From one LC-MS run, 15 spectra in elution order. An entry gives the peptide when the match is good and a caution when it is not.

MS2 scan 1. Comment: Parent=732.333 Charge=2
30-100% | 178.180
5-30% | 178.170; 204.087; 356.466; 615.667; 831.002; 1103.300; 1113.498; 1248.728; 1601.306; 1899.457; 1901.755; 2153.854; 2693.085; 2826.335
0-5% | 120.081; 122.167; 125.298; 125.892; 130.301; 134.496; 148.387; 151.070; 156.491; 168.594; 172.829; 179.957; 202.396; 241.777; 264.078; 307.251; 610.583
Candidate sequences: no confident match
Neutral mass: 1462.651 Da

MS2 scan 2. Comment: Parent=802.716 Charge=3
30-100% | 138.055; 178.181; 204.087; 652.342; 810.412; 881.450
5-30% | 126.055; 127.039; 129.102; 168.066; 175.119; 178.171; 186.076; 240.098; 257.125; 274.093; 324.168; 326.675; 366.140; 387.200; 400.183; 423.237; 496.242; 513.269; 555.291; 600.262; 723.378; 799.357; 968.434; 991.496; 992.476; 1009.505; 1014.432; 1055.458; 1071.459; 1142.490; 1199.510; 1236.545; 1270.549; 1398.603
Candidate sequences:
#1 VSHVC(cam)SQTNGAGAQQASAPPAPDR (confidence 90%)
Bond coverage: 10 of 23; From protein: Leucine-rich repeat and fibronectin type III domain-containing protein 1 (Lrfn1, Q2WF71); Neutral mass: 2405.126 Da; Order not fixed by the main ion series: V1-H3, C5-Q14, P20-A21, P22-D23
Identified fragments:
ion	m/z
y1	175.119
int QQ	257.125
b3	324.168
y6^2+	326.675
y3	387.200
b4	423.237
y5	555.291
y6	652.342
y7	723.378
y8	810.412
y9	881.450
y10-H2O	991.496
y10-NH3	992.476
y10	1009.505

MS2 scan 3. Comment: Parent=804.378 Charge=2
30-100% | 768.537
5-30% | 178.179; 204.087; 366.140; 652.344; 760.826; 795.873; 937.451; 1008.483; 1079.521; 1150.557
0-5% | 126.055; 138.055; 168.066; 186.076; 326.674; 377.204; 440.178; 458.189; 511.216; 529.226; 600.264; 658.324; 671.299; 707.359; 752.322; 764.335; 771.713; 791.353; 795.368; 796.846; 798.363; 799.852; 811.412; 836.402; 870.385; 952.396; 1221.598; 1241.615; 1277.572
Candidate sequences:
#1 EEGAAAAATEGTTATEK (confidence 99%)
Bond coverage: 8 of 16; From protein: SWI/SNF-related matrix-associated actin-dependent regulator of chromatin subfamily A member 1 (Smarca1, Q6PGB8); Neutral mass: 1606.741 Da; Order not fixed by the main ion series: E1-A4, G11-A14, T15-K17
Identified fragments:
ion	m/z
y3	377.204
b5-H2O	440.178
b5	458.189
b6-H2O	511.216
b6	529.226
b7	600.264
b8	671.299
y7	707.359
p-H2O^2+	795.368
p-H2O^2+ 13C	795.873
y8	836.402
y9	937.451
y10	1008.483
y11	1079.521
y12	1150.557
y13	1221.598

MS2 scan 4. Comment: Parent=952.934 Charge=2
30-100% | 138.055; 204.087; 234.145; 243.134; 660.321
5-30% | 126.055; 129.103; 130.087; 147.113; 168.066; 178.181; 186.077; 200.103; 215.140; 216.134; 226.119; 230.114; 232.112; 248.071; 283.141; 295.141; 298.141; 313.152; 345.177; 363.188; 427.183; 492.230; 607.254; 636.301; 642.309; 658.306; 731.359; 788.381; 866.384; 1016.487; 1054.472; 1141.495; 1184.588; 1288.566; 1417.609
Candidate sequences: no confident match
Neutral mass: 1903.853 Da

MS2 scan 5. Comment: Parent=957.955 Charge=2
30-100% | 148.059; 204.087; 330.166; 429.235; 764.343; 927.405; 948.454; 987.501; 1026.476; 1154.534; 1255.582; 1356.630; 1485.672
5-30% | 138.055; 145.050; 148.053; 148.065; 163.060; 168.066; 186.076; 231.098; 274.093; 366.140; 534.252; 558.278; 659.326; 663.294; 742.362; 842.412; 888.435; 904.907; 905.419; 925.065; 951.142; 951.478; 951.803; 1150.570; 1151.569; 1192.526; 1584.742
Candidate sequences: no confident match
Neutral mass: 1913.895 Da
A peptide near this m/z would explain some peaks: TEVVETTQVYTEEETR, charge 2, m/z 957.46; its peaks: b2 231.098, b3 330.166, b4 429.235, y4 534.252, b5 558.278, b6 659.326, y5 663.294, y6 764.343, b8 888.435, y7 927.405, b9 987.501, y8 1026.476, b10 1150.570, y9 1154.534, y10 1255.582, y11 1356.630, y12 1485.672, y13 1584.742

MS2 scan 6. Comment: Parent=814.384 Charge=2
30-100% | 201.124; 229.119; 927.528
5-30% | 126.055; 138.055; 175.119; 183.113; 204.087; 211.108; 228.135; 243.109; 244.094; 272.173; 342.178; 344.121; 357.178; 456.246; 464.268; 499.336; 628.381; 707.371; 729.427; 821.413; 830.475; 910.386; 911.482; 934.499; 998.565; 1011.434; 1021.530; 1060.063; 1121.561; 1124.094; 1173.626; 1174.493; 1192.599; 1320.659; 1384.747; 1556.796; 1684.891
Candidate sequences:
#1 EENSFSLNSSISSAR (confidence 90%)
Bond coverage: 5 of 14; From protein: Microtubule-associated protein 2 (Map2, P20357); Neutral mass: 1626.753 Da; Order not fixed by the main ion series: E1-F5, S9-A14
Identified fragments:
ion	m/z
y1	175.119
y7	707.371
y8	821.413
y9	934.499
y10	1021.530
Likely also present: EVINQVVEVGAPVTHKGDESGLAPTTEVKPR, charge 4, m/z 814.94; its peaks: b2 229.119, y2 272.173, b4 456.246, y4 499.336, y5 628.381, y6 729.427, y7 830.475, b8 911.482, y8 927.528, y9 998.565, y13 1384.747, y15 1556.796, y16 1684.891

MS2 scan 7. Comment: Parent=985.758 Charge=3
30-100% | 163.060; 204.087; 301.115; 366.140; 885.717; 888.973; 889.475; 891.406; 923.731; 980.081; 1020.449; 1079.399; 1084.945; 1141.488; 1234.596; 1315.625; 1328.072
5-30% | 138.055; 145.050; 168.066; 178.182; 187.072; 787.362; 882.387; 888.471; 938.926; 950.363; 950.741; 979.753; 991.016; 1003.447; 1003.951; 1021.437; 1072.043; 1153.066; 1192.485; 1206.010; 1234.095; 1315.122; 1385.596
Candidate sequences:
#1 GENPFEIQDHPQDQQIEGDEEDEEK (confidence 90%)
Bond coverage: 8 of 24; Neutral mass: 2954.252 Da; Order not fixed by the main ion series: G1-E2, P4-F5, Q8-Q15, G18-K25
Identified fragments:
ion	m/z
b2	187.072
b3	301.115
b7	787.362
b15^2+	882.387
y22^3+	885.717
y23^3+	923.731
b16^2+	938.926
y8	950.363
p-H2O^3+	979.753
p-NH3^3+	980.081
b17^2+	1003.447
b17^2+ 13C	1003.951
y9	1079.399
y18^2+	1084.945
y19^2+	1141.488
y10	1192.485
y20^2+	1206.010
y22^2+	1328.072

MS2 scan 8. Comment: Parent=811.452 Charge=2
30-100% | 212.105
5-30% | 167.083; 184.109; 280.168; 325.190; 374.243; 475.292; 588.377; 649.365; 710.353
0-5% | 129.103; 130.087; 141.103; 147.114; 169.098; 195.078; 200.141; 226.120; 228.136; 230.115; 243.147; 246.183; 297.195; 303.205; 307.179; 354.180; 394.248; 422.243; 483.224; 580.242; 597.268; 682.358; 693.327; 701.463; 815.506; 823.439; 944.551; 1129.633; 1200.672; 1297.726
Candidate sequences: unknown
Neutral mass: 1620.889 Da

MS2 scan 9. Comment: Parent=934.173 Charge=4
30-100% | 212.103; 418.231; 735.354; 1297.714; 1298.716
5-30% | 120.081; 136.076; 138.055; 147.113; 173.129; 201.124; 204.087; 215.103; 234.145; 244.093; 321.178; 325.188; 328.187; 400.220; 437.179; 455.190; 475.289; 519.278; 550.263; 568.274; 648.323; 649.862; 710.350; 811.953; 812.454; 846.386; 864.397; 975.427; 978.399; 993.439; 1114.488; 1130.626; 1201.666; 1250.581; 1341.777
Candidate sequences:
#1 VTFSATSQAQELQDPSQHSYYDSGLEESETPSSK (confidence 90%)
Bond coverage: 12 of 33; Neutral mass: 3732.663 Da; Order not fixed by the main ion series: V1-T2, F3-D14, P15-D22, S23-L25
Identified fragments:
ion	m/z
imm. F	120.081
imm. Y	136.076
y1	147.113
a2	173.129
b2	201.124
y2	234.145
y3	321.178
y4-H2O	400.220
y4	418.231
y5	519.278
y6	648.323
y7	735.354
y8-H2O	846.386
y8	864.397
y9-H2O	975.427
y9	993.439
y20^2+	1114.488
y12	1250.581
Likely also present: ENPNLPAGQENIITAGVK, charge 2, m/z 932.99; its peaks: b2 244.093, b4 455.190, y5 475.289, b5 568.274, y13 1297.714

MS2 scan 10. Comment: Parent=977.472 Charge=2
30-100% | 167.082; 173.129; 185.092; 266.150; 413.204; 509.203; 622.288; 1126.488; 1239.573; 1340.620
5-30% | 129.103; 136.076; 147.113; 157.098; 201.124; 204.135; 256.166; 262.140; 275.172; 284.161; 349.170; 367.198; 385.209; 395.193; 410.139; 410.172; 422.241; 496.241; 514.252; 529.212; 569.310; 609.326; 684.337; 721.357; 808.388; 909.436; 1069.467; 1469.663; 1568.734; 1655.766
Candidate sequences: no confident match
Neutral mass: 1952.929 Da
A peptide near this m/z would explain some peaks: SLPSVETLGC(cam)TSVIC(cam)SDK, charge 2, m/z 976.97; its peaks: y1 147.113, b2 201.124, y2 262.140, y3 349.170, b4 385.209, y4 509.203, y5 622.288, y6 721.357, y7 808.388, y8 909.436, y9 1069.467, y10 1126.488, y11 1239.573, y12 1340.620, y13 1469.663, y14 1568.734, y15 1655.766

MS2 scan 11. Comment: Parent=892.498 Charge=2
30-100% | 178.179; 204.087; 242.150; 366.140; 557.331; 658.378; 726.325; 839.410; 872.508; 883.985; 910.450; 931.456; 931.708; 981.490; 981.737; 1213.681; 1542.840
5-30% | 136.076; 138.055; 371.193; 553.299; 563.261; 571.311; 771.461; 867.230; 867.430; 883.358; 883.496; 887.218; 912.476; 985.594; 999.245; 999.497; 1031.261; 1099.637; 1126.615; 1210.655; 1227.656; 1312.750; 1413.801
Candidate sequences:
#1 LQENLSNAKKNLANAR (confidence 90%)
Bond coverage: 5 of 15; From protein: Uncharacterized protein (Q3UE27); Neutral mass: 1782.981 Da; Order not fixed by the main ion series: L1-Q2, N4-S6, A8-K10, N11-R16
Identified fragments:
ion	m/z
b2	242.150
b3	371.193
p-H2O^2+	883.496
p-NH3^2+	883.985
y9	985.594
y10	1099.637
b10	1126.615
y13	1413.801
y14	1542.840

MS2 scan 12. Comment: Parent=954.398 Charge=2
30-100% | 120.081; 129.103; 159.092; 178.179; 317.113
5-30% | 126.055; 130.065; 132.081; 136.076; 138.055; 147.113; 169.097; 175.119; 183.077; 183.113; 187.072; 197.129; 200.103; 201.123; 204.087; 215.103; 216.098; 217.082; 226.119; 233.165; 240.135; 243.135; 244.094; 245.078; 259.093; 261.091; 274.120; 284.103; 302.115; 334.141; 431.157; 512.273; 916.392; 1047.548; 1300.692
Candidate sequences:
#1 VDASGELEDVEWEDWE (confidence 60%)
Neutral mass: 1906.781 Da
Identified fragments:
ion	m/z
imm. W	159.092
b2	215.103
int ASG	216.098
y2	334.141
y3-H2O	431.157
b9	916.392

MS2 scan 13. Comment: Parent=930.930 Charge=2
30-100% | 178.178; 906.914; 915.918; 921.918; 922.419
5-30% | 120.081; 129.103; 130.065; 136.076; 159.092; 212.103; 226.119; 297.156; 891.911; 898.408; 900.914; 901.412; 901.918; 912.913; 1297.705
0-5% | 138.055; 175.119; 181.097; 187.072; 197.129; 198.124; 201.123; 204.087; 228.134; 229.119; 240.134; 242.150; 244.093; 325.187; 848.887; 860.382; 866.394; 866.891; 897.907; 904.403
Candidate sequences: no peptide assigned
Neutral mass: 1859.845 Da

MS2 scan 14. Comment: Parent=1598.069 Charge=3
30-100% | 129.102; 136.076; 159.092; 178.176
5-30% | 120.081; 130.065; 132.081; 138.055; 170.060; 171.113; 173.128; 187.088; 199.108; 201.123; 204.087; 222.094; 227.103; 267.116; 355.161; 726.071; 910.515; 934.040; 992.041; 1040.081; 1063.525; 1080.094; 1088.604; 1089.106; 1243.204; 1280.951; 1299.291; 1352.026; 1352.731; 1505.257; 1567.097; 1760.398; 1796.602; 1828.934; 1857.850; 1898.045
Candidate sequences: unidentified
Neutral mass: 4791.185 Da

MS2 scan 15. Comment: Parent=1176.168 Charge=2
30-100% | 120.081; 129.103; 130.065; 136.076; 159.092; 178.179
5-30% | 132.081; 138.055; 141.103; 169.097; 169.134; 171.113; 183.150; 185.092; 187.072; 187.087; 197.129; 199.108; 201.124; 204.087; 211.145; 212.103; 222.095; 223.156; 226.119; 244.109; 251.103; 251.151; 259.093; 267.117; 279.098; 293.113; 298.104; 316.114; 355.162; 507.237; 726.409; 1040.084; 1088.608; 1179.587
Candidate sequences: unknown
Neutral mass: 2350.321 Da

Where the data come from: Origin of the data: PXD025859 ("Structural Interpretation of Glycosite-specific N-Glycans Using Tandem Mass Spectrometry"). Experimental condition: organism: Mus musculus; material: brain; treatment: hexosaminidase. The proteins were cleaved with trypsin. Instrument: Orbitrap Fusion Lumos, HCD.